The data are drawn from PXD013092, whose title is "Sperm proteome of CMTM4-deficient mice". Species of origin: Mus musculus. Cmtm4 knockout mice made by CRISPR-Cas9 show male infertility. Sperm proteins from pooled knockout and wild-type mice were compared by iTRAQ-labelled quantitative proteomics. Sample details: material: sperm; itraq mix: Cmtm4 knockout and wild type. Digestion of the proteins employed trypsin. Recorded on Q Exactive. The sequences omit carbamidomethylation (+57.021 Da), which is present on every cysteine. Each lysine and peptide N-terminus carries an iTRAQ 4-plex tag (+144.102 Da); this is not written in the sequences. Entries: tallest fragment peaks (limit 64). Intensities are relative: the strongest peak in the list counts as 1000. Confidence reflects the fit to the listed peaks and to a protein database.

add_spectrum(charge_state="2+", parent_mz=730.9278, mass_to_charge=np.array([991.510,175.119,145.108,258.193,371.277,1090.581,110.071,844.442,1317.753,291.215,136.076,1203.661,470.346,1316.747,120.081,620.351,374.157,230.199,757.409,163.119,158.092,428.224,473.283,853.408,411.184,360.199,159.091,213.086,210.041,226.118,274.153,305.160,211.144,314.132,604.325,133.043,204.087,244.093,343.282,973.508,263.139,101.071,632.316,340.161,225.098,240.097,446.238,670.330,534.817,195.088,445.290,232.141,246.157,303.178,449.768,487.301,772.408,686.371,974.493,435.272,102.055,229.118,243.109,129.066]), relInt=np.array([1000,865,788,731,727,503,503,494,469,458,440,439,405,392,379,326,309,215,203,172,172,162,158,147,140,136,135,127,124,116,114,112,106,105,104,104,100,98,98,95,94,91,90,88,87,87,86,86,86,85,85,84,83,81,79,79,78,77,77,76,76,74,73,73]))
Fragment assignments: y(1) 175.119 | y(6) 620.351 | y(7) 757.409 | y(8) 844.442 | y(9) 991.510 | y(10) 1090.581 | y(11) 1203.661 | b(1) 258.193 | b(2) 371.277 | b(3) 470.346 | b(7) 2+ 449.768 | b(9) 2+ 534.817 | y(1)-NH3 158.092 | y(2)-NH3 305.160 | y(9)-H2O 973.508 | a(1) 230.199 | a(2) 343.282 | int. GA-CO 101.071 | int. GA 129.066 | int. HG 195.088 | int. SH 225.098 | H immonium 110.071 | F immonium 120.081 | intact tag 145.108
Peptide: LIVFSHGLGAFR
Chance of being right: 0.99
Mods: only the fixed ones
Elemental formula: C67[13C]3H109N18[15N]O15
Calculated mass: 1459.8422 Da
Share of listed intensity explained: 60%
Bonds covered: 9 of 11
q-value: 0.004
Organism: Mus musculus
Termini: one end was not made by the enzyme
Order taken from the database: L8-G9, A10-F11